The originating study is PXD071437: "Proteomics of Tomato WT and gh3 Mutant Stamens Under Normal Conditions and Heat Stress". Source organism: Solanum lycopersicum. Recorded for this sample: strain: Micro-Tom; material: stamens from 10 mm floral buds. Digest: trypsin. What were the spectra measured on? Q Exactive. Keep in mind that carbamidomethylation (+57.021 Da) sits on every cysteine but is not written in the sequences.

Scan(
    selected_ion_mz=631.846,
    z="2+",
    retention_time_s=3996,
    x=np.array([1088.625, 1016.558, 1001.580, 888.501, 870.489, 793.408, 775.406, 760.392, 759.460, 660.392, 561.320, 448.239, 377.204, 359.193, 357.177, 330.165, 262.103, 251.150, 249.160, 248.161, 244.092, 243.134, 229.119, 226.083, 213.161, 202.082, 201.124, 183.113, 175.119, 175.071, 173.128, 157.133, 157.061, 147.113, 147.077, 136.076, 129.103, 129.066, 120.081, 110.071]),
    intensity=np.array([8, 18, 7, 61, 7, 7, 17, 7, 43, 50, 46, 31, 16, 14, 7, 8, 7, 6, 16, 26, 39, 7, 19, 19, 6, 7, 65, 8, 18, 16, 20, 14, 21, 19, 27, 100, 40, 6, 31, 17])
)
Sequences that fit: {"SSSLEVVLAETK": "high"}
Mods: none | Formula: C54H95N13O21 | Monoisotopic mass: 1261.6765 Da | Bonds covered: 10 of 11 | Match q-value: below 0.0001 | From protein: WIT1/2 N-terminal helical bundle domain-containing protein (LOC101256605, A0A3Q7I6K7) | Species: Solanum lycopersicum | Observed mass: 1261.677 Da | Order taken from the database: none
Peaks accounted for:
mz,ion
147.113,y1
248.161,y2
377.204,y3
448.239,y4
561.320,y5
660.392,y6
759.460,y7
888.501,y8
1001.580,y9
1088.625,y10
175.071,b2
262.103,b3
129.103,y1-18
359.193,y3-18
870.489,y8-18
157.061,b2-18
244.092,b3-18
357.177,b4-18
147.077,a2
173.128,internal SL-28
183.113,internal SL-18
201.124,internal SL
213.161,internal VL
229.119,internal EV
243.134,internal LE
330.165,internal SLE